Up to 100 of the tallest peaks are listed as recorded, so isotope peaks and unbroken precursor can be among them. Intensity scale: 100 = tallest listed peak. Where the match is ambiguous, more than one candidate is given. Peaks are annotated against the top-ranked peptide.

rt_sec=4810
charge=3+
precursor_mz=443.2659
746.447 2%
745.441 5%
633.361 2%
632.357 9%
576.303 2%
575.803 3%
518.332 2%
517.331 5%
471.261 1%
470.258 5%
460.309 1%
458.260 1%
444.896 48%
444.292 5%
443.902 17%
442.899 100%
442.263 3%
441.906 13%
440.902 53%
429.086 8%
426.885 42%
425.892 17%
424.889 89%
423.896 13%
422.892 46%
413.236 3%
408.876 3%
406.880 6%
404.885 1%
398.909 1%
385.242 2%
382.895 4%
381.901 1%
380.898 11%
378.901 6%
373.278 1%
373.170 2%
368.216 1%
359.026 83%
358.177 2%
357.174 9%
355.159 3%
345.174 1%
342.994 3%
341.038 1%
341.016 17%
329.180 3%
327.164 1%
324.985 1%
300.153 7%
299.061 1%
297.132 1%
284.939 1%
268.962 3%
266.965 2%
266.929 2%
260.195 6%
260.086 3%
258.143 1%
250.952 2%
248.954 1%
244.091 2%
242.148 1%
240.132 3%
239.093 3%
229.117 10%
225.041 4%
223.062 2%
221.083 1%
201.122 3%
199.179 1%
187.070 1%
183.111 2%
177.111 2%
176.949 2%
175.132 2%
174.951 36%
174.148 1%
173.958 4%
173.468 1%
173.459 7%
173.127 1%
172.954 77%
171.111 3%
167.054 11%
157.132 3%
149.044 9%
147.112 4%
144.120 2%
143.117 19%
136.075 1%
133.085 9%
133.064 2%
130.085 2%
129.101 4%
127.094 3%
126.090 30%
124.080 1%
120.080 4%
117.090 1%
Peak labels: 147.112 y1+ +K, 260.195 y2+ +L, 373.278 y3+ +I, 460.309 y4+ +S, 517.331 y5+ +G, 632.357 y6+ +D, 745.441 y7+ +L, 171.111 b2+ +GI, 470.258 b5+ +IDA, 129.101 y1-H2O+, 130.085 y1-NH3+, 143.117 a2+, 442.263 a5+, 144.120 a2+ M+1, 471.261 b5+ M+1, 518.332 y5+ M+1, 633.361 y6+ M+1, 746.447 y7+ M+1
Shortlist:
1. GIIDAILDGSILK [90%]
Chemical formula: C60H106N14O19; Bonds covered: 9 of 12; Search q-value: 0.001; Precursor neutral mass: 1326.776 Da; Order not shown by the fragments: G1-I2, I3-A5

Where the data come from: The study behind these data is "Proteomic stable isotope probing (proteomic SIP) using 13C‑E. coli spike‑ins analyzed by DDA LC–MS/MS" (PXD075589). Sample conditions: organism: mouse gut microbiome with Escherichia coli spike-in; material: feces peptides spiked with E. coli peptides; treatment: 13C-labeled E. coli peptide spike-in; dose: 50 atom% 13C. Digestion enzyme: trypsin. MS/MS on Orbitrap Fusion, fragmentation by HCD.